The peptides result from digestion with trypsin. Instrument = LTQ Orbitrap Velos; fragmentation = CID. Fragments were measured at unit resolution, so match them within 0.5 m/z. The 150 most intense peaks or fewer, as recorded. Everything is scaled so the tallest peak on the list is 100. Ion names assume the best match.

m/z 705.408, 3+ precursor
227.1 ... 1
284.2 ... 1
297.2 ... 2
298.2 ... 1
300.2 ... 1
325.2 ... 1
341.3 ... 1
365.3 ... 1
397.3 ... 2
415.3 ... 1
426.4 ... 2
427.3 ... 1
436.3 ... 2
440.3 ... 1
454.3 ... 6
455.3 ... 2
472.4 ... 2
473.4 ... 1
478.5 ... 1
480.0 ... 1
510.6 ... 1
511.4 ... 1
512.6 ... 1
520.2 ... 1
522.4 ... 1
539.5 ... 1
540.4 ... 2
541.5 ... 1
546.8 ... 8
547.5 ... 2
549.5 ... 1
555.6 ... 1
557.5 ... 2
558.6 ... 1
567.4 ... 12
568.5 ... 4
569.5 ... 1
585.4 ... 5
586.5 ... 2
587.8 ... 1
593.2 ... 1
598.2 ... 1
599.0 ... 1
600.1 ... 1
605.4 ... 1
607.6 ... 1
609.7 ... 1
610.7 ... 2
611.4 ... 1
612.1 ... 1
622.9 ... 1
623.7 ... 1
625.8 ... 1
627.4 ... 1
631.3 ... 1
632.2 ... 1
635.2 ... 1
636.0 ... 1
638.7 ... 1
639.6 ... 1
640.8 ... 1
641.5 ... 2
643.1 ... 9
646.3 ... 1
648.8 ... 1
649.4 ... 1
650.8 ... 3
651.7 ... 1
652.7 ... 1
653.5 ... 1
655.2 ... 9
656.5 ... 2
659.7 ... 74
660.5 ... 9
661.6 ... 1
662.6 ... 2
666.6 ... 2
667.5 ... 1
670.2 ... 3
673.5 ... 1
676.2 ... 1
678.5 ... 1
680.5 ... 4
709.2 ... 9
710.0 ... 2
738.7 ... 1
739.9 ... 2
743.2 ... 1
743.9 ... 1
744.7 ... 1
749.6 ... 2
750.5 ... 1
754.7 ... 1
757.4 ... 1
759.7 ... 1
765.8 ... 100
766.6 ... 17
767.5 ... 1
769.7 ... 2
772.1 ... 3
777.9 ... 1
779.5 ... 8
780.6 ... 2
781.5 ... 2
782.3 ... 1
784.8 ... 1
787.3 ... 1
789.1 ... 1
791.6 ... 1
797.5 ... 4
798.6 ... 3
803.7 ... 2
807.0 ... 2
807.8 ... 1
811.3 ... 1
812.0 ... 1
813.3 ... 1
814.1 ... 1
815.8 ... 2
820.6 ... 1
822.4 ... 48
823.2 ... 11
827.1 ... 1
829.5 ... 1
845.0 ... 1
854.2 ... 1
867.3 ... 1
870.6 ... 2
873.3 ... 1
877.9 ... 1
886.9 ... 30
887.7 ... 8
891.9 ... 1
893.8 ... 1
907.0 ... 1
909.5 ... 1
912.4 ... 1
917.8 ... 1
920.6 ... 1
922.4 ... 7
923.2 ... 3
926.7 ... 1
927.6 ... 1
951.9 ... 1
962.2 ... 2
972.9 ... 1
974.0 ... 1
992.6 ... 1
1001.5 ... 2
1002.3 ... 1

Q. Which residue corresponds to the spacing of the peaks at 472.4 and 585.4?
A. The difference is 113.0, which corresponds to leucine or isoleucine (L/I), residue mass 113.1.

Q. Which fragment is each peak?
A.
y10^2 546.8
y12^2 +PE 659.7
y13^2 +V 709.2
y14^2 +I 765.8
y15^2 +I 822.4
y16^2 +E 886.9
y17^2 +A 922.4
b5 472.4
b6 +I 585.4
b8 +IV 797.5
b15^2 772.1
b5-H2O 454.3
b6-H2O 567.4
b7-H2O 680.5
b8-H2O 779.5
b5-H2O iso1 455.3
b6-H2O iso1 568.5
b6 iso1 586.5
b8-H2O iso1 780.6
b8 iso1 798.6

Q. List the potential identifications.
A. LGTAEIIVPEAPHLTGLARR
Confidence in the match: 0.99
Alternatives: none in contention

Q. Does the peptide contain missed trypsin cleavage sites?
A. 1 missed, following R19.